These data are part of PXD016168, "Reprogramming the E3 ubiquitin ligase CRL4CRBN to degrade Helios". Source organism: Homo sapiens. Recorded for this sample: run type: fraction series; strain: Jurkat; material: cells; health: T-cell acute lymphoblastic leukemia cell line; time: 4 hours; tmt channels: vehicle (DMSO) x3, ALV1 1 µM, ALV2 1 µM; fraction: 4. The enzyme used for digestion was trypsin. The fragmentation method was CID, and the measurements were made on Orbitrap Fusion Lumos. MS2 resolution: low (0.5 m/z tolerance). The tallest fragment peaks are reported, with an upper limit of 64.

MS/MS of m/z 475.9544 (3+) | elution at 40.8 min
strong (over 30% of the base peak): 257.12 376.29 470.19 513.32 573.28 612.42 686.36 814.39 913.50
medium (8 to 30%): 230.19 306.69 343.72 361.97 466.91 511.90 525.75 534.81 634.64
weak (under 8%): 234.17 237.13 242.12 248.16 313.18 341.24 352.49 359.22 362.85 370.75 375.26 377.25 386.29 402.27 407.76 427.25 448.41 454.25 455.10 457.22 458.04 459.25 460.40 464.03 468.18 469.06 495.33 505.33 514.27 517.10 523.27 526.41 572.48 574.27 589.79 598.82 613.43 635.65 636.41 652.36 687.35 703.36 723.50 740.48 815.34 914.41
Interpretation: [+229.1629]-EDVLQVHK[+229.1629] [0.99]
Formula: C58[13C]8H110N14[15N]2O18
Monoisotopic mass: 1424.8393 Da
Error: +1.4 ppm
Explained intensity: 79%
Cleavages seen: 6 of 7
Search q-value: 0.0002
What each peak is:
257.12	y2^2+
306.69	y3^2+
343.72	b4^2+
370.75	y4^2+
376.29	y1
377.25	y1 isotope
407.76	b5^2+
427.25	y5^2+
470.19	precursor-H2O^3+
495.33	y2-H2O
513.32	y2
514.27	y2 isotope
525.75	b7^2+
534.81	y7^2+
573.28	b3
574.27	b3 isotope
612.42	y3
613.43	y3 isotope
686.36	b4
687.35	b4 isotope
740.48	y4
814.39	b5
815.34	b5 isotope
913.50	b6
914.41	b6 isotope